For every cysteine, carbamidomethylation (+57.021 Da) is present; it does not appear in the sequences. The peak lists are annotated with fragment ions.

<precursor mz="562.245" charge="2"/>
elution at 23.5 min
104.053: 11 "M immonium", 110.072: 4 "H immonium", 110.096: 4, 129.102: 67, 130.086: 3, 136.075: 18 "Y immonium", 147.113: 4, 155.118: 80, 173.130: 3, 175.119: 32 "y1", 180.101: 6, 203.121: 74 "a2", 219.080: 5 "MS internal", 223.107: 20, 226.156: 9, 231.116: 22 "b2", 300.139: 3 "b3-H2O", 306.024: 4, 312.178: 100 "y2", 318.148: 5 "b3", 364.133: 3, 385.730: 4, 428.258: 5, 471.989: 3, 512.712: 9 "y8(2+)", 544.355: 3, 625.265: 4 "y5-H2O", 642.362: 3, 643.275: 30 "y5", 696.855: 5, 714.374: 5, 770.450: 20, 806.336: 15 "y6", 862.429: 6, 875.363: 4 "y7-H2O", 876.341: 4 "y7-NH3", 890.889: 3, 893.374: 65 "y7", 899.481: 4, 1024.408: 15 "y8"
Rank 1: VMSYSEDHR 99%
Calculated monoisotopic mass: 1122.4764 Da | Explained intensity: 61% | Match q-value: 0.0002 | Organism: Homo sapiens | Precursor neutral mass: 1122.475 Da

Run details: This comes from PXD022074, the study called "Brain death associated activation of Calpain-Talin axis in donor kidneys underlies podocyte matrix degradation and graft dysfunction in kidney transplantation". Organism(s): Homo sapiens. Protein cleavage by trypsin. Instrument | Q Exactive HF.